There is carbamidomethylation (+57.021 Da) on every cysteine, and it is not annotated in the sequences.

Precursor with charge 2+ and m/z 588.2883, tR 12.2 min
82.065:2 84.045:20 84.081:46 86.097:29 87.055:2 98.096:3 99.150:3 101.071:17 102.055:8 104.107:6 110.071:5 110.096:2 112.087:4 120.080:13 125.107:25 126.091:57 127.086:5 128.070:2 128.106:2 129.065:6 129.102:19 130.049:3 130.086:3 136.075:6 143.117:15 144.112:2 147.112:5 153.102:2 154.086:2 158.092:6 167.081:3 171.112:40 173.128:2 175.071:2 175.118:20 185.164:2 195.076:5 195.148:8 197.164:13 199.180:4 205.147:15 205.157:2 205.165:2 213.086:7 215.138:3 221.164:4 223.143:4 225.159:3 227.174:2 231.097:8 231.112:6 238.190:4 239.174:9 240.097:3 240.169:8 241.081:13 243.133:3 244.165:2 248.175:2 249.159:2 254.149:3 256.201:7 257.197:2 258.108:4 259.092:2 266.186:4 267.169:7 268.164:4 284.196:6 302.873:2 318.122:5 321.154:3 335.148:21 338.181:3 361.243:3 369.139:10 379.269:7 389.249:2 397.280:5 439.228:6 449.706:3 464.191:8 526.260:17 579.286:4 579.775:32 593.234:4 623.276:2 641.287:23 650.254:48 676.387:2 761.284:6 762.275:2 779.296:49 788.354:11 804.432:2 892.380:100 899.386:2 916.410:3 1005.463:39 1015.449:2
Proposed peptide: [Acetyl]-KLLEGEECR
Assignment confidence: 0.98
Theoretical neutral mass: 1174.5652 Da
Precursor error: -2.7 ppm
Cleavages seen: 8 of 8
Observed mass: 1174.562 Da
Stretches of unproven order: none
Assigned peaks: E-H2O immonium (84.045), K-NH3 immonium (84.081), L/I immonium (86.097), E immonium (102.055), R-NH3 immonium (112.087), a(1) (143.117), y(1)-NH3 (158.092), b(1) (171.112), y(1) (175.118), int. LL-CO (199.180), int. LE-CO (215.138), int. LL (227.174), int. EE-CO (231.097), int. EE-H2O (241.081), int. LE (243.133), a(2) (256.201), int. EE (259.092), b(2)-H2O (266.186), b(2)-NH3 (267.169), b(2) (284.196), y(2)-NH3 (318.122), y(2) (335.148), b(3)-H2O (379.269), b(3) (397.280), y(3) (464.191), parent-H2O 2+ (579.286), parent-NH3 2+ (579.775), y(4) (593.234), y(5) (650.254), y(6)-H2O (761.284), y(6)-NH3 (762.275), y(6) (779.296), y(7) (892.380), y(8) (1005.463)

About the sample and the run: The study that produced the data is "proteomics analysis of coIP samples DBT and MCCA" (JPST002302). Source organism: Mus musculus. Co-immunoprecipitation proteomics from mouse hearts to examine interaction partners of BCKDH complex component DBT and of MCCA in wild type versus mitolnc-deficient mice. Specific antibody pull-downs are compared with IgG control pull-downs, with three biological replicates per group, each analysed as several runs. Sample conditions: treatment: anti-DBT antibody pull-down. Protease used: trypsin. Run on Q Exactive, fragmented with HCD.